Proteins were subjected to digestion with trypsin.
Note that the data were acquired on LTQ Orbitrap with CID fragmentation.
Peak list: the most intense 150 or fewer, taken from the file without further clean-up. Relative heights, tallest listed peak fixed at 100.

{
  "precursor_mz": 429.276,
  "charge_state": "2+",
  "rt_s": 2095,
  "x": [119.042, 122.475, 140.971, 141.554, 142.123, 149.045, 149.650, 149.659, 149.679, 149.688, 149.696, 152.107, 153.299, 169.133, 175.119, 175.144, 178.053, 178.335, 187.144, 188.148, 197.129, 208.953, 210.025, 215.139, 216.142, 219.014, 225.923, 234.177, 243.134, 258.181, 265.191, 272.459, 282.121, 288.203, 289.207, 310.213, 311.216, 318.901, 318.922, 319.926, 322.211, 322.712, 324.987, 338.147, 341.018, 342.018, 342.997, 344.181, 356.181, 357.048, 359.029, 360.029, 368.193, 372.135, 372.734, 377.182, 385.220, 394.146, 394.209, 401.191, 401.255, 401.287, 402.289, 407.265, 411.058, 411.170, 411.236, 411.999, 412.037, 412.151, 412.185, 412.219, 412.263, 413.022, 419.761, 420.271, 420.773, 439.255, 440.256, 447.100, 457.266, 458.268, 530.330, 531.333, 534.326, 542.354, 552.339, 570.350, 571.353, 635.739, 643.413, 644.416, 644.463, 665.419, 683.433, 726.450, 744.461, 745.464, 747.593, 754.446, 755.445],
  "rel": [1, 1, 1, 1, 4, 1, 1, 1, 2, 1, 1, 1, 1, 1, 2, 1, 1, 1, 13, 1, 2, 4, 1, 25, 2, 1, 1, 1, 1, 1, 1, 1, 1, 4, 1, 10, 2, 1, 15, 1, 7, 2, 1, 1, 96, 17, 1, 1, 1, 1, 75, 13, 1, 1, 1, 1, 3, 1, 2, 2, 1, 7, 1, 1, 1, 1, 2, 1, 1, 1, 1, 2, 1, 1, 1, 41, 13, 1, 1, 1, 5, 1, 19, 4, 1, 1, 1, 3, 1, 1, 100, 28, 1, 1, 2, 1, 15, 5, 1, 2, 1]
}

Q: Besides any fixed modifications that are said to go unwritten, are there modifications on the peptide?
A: No modification to report.

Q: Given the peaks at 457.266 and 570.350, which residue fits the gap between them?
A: They sit 113.084 apart, and that matches leucine or isoleucine (L/I) (residue mass 113.084).

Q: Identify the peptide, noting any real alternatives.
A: ITLELLR 99%

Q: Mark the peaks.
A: 175.119: y1 +R, 288.203: y2 +L, 401.287: y3 +L, 530.330: y4 +E, 643.413: y5 +L, 322.211: y5++, 744.461: y6 +T, 372.734: y6++, 215.139: b2 +IT, 457.266: b4 +LE, 570.350: b5 +L, 683.433: b6 +L, 726.450: y6-H2O, 197.129: b2-H2O, 310.213: b3-H2O, 439.255: b4-H2O, 552.339: b5-H2O, 665.419: b6-H2O, 187.144: a2, 542.354: a5, 420.271: precursor-H2O++, 243.134: int(LE), 344.181: int(TLE), 188.148: a2 13C, 216.142: b2 13C, 289.207: y2 13C, 311.216: b3-H2O 13C, 322.712: y5++ 13C, 402.289: y3 13C, 420.773: precursor-H2O++ 13C, 440.256: b4-H2O 13C, 458.268: b4 13C, 531.333: y4 13C, 571.353: b5 13C, 644.416: y5 13C, 745.464: y6 13C

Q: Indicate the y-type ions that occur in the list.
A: y1, y2, y3, y4, y5 and y6.